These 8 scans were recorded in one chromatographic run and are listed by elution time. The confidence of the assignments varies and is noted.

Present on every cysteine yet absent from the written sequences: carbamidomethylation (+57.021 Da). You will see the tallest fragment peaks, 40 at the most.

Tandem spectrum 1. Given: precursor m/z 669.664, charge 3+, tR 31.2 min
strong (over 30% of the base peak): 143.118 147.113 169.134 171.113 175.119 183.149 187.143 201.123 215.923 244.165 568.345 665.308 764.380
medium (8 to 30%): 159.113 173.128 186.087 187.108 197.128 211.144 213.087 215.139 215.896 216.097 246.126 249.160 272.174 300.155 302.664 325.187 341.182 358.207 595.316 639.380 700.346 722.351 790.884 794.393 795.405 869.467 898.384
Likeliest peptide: SQPIFEDAPTEYVPTRR isolated at M+1
Probability: 20%
Not ruled out: SQ[+0.9840]PIFEDAPTEYVPTRR (prob. 20%)
The 1 Da shift has two readings: isotope or deamidation.
Ions assigned for the first candidate: 175.119 [y1+], 216.097 [b2+], 595.316 [y10++], 790.884 [y13++]

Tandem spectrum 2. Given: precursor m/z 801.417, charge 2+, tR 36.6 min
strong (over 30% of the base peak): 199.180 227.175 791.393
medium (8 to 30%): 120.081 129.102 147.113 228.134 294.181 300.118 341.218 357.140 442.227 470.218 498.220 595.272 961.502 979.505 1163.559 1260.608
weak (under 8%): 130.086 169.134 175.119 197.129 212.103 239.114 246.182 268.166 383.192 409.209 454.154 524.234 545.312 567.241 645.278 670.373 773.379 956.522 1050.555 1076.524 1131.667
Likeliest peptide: LLNPSDGIPVADDFK isolated at M+1
Probability: 99%
Ions assigned: 120.081 [F immonium], 129.102 [y1-H2O+], 130.086 [y1-NH3+], 147.113 [y1+], 169.134 [internal-PV-CO], 197.129 [internal-PV], 199.180 [a2+], 212.103 [internal-NP], 227.175 [b2+], 228.134 [internal-LN], 268.166 [internal-GIP], 294.181 [y2+], 300.118 [internal-PSD], 341.218 [b3+], 357.140 [internal-PSDG], 383.192 [internal-DGIP], 409.209 [y3+], 498.220 [internal-PVADD], 524.234 [y4+], 595.272 [y5+], 773.379 [y7-H2O+], 791.393 [y7+], 961.502 [y9+], 1076.524 [y10+], 1163.559 [y11+], 1260.608 [y12+]

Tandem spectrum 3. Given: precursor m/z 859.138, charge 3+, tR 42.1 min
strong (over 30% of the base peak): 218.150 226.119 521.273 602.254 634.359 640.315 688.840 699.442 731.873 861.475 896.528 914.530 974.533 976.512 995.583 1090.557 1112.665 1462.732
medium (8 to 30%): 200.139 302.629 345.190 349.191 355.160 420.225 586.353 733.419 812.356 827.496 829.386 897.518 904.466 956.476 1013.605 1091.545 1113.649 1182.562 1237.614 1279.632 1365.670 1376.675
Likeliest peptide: AKATTLIGASVVPGAFNDQVLTAMAK isolated at M+1
Probability: 99%
Ions assigned: 200.139 [b2+], 218.150 [y2+], 226.119 [internal-PGA], 349.191 [y3+], 420.225 [y4+], 521.273 [y5+], 586.353 [b6+], 602.254 [internal-PGAFND], 634.359 [y6+], 699.442 [b7+], 731.873 [y14++], 733.419 [y7+], 827.496 [b9+], 861.475 [y8+], 896.528 [b10-H2O+], 914.530 [b10+], 976.512 [y9+], 995.583 [b11-H2O+], 1013.605 [b11+], 1090.557 [y10+], 1112.665 [b12+], 1237.614 [y11+], 1365.670 [y13+], 1462.732 [y14+]

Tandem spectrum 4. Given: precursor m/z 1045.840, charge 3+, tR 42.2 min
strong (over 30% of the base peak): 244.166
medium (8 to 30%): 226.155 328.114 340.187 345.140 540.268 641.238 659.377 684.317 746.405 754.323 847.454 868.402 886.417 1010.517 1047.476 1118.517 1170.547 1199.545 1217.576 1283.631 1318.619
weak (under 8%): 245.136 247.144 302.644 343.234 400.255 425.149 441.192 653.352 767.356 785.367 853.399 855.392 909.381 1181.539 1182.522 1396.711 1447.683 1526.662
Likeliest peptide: GEASPLETTPSEPDDLVLICYTSGTTGVPK isolated at M+1
Probability: 99%
Ions assigned: 226.155 [y2-H2O+], 244.166 [y2+], 328.114 [internal-PDD], 340.187 [internal-PLE], 343.234 [y3+], 345.140 [b4+], 400.255 [y4+], 425.149 [internal-CYT], 540.268 [internal-PDDLV], 641.238 [internal-PSEPDD], 653.352 [internal-PDDLVL], 659.377 [y7+], 684.317 [b7+], 746.405 [y8+], 767.356 [b8-H2O+], 785.367 [b8+], 847.454 [y9+], 868.402 [b9-H2O+], 886.417 [b9+], 1010.517 [y10+], 1170.547 [y11+], 1181.539 [b12-H2O+], 1199.545 [b12+], 1283.631 [y12+], 1396.711 [y13+], 1526.662 [b15+]

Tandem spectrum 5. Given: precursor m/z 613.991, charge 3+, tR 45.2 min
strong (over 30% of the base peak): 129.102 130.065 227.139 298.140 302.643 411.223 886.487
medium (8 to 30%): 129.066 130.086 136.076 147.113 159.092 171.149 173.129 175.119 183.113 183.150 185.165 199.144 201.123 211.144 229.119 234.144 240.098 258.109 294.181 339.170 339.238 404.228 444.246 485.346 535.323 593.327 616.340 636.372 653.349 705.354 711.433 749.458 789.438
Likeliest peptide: EQVESLGAEFLTIQFK isolated at M+1
Probability: 90%
Ions assigned: 129.102 [y1-H2O+], 130.086 [y1-NH3+], 147.113 [y1+], 240.098 [b2-H2O+], 258.109 [b2+], 294.181 [y2+], 339.170 [b3-H2O+], 404.228 [y3-H2O+], 535.323 [y4+], 636.372 [y5+], 749.458 [y6+]

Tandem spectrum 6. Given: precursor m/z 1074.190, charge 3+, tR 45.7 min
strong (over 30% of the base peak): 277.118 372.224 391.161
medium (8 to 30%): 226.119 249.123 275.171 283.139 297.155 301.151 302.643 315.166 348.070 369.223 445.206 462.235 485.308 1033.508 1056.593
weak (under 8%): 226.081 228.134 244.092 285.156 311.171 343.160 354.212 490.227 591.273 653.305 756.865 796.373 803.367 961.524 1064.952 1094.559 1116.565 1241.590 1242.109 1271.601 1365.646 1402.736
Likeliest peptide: FENVTFSYPNRPEAMVFNDLSFEIPAGK isolated at M+1
Probability: 90%
Ions assigned: 226.081 [internal-EN-H2O], 226.119 [internal-PAG], 244.092 [internal-EN], 249.123 [a2+], 275.171 [y3+], 277.118 [b2+], 297.155 [internal-NVT-H2O], 315.166 [internal-NVT], 343.160 [internal-ENV], 354.212 [y4-H2O+], 372.224 [y4+], 391.161 [b3+], 462.235 [a4+], 485.308 [y5+], 490.227 [b4+], 591.273 [b5+], 961.524 [y9+], 1116.565 [y20++], 1241.590 [y22++], 1365.646 [y24++]

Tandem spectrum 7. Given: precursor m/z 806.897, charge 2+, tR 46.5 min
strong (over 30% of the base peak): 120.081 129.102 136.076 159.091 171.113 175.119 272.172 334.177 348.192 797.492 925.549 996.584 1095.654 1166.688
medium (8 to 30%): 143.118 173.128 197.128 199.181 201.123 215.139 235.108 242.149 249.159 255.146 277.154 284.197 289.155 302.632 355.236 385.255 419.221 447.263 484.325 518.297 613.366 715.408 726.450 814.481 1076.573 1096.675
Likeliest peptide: ELWSSLNFMESLR isolated at M+1
Probability: 25%
Not ruled out: QLKSRGDLYESCR isolated at M+1 (prob. 5%)
Another sequence also explains some of the peaks.
Ions assigned for the first candidate: 120.081 [F immonium], 159.091 [W immonium], 175.119 [y1+], 215.139 [a2+]

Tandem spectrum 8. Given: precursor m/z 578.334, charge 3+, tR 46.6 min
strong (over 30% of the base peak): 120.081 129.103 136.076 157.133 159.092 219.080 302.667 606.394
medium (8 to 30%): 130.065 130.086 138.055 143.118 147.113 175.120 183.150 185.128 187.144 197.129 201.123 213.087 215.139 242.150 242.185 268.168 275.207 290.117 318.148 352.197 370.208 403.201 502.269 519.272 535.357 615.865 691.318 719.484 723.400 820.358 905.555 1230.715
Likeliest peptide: LAM[+15.9949]AVPDLWIAFLKK isolated at M+1
Probability: 99%
Ions assigned: 120.081 [F immonium], 129.103 [y1-H2O+], 130.086 [y1-NH3+], 147.113 [y1+], 157.133 [a2+], 159.092 [W immonium], 185.128 [b2+], 197.129 [internal-VP], 213.087 [internal-PD], 219.080 [internal-AM[+15.9949]], 242.185 [internal-LK], 268.168 [b3-CH4SO+], 275.207 [y2+], 290.117 [internal-AM[+15.9949]A], 318.148 [internal-M[+15.9949]AV], 403.201 [b4+], 502.269 [b5+], 535.357 [y4+], 606.394 [y5+], 615.865 [y10++], 719.484 [y6+], 905.555 [y7+], 1230.715 [y10+]

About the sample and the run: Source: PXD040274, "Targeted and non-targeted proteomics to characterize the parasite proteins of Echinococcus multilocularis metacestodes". Organism of origin: Echinococcus multilocularis. Recorded for this sample: material: metacestode vesicle tissue; method: nanoLC C18, Q Exactive, data-dependent label-free. The proteins were cleaved with trypsin. Frag. method: HCD.